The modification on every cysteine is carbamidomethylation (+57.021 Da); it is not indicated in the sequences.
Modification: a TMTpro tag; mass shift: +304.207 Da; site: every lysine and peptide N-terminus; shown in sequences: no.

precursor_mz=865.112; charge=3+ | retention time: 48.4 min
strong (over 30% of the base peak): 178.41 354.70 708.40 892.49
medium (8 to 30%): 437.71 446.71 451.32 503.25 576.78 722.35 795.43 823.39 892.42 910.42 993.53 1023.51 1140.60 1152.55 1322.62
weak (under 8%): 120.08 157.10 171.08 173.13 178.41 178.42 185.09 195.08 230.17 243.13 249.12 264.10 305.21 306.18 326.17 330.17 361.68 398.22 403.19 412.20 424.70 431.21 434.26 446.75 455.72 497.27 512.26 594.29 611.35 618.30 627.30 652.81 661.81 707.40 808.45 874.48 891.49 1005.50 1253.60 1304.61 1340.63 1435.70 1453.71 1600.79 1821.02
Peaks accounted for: [(451.32, "y1"), (611.35, "y2"), (306.18, "y2++"), (708.40, "y3"), (354.70, "y3++"), (795.43, "y4"), (398.22, "y4++"), (892.49, "y5"), (446.75, "y5++"), (993.53, "y6"), (497.27, "y6++"), (1140.60, "y7"), (434.26, "b1"), (594.29, "b2"), (722.35, "b3"), (823.39, "b4"), (910.42, "b5"), (1023.51, "b6"), (1152.55, "b7"), (1253.60, "b8"), (1340.63, "b9"), (1453.71, "b10"), (1600.79, "b11"), (874.48, "y5-H2O"), (892.42, "b5-H2O"), (1005.50, "b6-H2O"), (1322.62, "b9-H2O"), (1435.70, "b10-H2O"), (157.10, "internal PS-CO"), (185.09, "internal PS"), (243.13, "internal LE"), (249.12, "internal FT"), (330.17, "internal SLE"), (431.21, "internal TSLE"), (120.08, "imm(F)"), (305.21, "tag ion")]
Shortlist:
1. ECQTSLETSIFTPSPCK | 0.99
PTMs: only the fixed ones
Calculated monoisotopic mass: 2592.3061 Da
From protein: Hamartin (TSC1, Q92574)
Organism: Homo sapiens
Precursor neutral mass: 2592.314 Da

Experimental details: This one is from Homo sapiens. Proteolytic enzyme: trypsin. Instrument: Orbitrap Fusion Lumos (fragmentation by HCD).